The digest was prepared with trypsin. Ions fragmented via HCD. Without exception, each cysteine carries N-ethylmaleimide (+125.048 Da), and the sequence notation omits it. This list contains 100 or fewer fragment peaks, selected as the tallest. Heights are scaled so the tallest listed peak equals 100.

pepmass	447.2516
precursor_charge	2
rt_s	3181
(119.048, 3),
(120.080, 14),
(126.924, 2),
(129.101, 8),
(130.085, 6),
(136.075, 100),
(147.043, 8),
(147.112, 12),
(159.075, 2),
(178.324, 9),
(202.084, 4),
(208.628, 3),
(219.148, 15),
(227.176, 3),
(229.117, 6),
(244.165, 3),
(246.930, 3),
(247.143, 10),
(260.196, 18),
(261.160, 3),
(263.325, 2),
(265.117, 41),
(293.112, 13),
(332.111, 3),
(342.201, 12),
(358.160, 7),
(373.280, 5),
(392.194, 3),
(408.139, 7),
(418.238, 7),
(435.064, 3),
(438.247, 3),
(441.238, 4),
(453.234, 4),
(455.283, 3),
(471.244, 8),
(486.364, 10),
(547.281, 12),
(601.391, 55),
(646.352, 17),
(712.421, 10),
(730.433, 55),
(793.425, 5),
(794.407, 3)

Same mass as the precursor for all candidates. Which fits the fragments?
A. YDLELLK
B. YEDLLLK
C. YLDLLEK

Candidate B, YEDLLLK.

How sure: very high
Peaks accounted for: 136.075 = imm. Y, 730.433 = y6, 601.391 = y5, 265.117 = a2, 260.196 = y2, 293.112 = b2, 147.112 = y1, 342.201 = internal-DLL, 712.421 = y6-18, 486.364 = y4, 129.101 = y1-18, 471.244 = internal-EDLL, 358.160 = internal-EDL, 408.139 = b3, 229.117 = internal-DL, 130.085 = y1-17, 373.280 = y3, 227.176 = internal-LL, 455.283 = internal-DLLL, 438.247 = p-18^2